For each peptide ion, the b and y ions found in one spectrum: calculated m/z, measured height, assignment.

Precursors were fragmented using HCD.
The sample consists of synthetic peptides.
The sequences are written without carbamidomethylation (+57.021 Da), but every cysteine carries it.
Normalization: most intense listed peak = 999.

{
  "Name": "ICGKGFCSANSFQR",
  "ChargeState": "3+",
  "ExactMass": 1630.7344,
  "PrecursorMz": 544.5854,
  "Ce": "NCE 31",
  "mz_array": [175.119, 274.122, 303.178, 326.164, 331.143, 412.183, 450.246, 455.699, 459.238, 485.214, 491.218, 516.260, 537.278, 548.239, 651.306, 651.321, 663.328, 679.817, 722.358, 759.832, 809.390, 823.359, 910.391, 969.421, 981.428, 1116.489, 1173.511],
  "intensity_array": [149, 194, 89, 17, 18, 44, 207, 30, 15, 26, 15, 22, 483, 10, 759, 759, 58, 517, 209, 999, 260, 45, 34, 136, 31, 54, 226],
  "annotation": ["y1", "b2", "y2", "y5 2+", "b3", "b7 2+", "y3", "b8 2+", "b4", "y8 2+", "b9 2+", "b5", "y4", "b10 2+", "y11 2+", "y5", "b6", "y12 2+", "y6", "y13 2+", "y7", "b7", "b8", "y8", "b9", "y9", "y10"]
}

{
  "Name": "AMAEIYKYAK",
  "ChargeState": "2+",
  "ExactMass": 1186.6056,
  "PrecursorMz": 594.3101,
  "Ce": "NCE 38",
  "mz_array": [147.113, 203.085, 218.150, 274.122, 381.213, 393.231, 403.165, 493.271, 509.308, 672.372, 785.456, 914.498, 985.535],
  "intensity_array": [714, 999, 283, 229, 532, 67, 145, 67, 384, 400, 281, 159, 296],
  "annotation": ["y1", "b2", "y2", "b3", "y3", "y6 2+", "b4", "y8 2+", "y4", "y5", "y6", "y7", "y8"]
}

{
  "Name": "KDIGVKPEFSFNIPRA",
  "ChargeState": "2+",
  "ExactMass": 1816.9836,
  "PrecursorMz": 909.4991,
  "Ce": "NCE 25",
  "mz_array": [244.129, 343.209, 357.213, 513.303, 641.398, 653.351, 731.396, 787.938, 845.452, 951.505, 1177.600, 1305.695],
  "intensity_array": [74, 149, 107, 416, 549, 75, 76, 999, 279, 103, 863, 187],
  "annotation": ["b2", "y3", "b3", "b5", "b6", "y11 2+", "y13 2+", "y14 2+", "y15 2+", "y8", "y10", "y11"]
}

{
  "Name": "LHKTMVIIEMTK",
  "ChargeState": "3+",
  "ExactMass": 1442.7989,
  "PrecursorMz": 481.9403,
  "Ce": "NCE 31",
  "mz_array": [147.113, 248.160, 251.150, 306.170, 311.167, 355.705, 367.709, 379.201, 379.245, 412.247, 468.789, 480.293, 482.764, 508.244, 533.310, 597.335, 611.333, 621.328, 665.865, 710.402, 734.412, 823.486, 833.480, 964.521, 1065.568, 1193.663],
  "intensity_array": [196, 363, 313, 24, 65, 167, 35, 372, 47, 115, 21, 73, 72, 622, 17, 111, 129, 999, 82, 332, 512, 127, 94, 22, 54, 7],
  "annotation": ["y1", "y2", "b2", "b5 2+", "y5 2+", "b6 2+", "y6 2+", "y3", "b3", "b7 2+", "b8 2+", "b4", "y8 2+", "y4", "b9 2+", "y10 2+", "b5", "y5", "y11 2+", "b6", "y6", "b7", "y7", "y8", "y9", "y10"]
}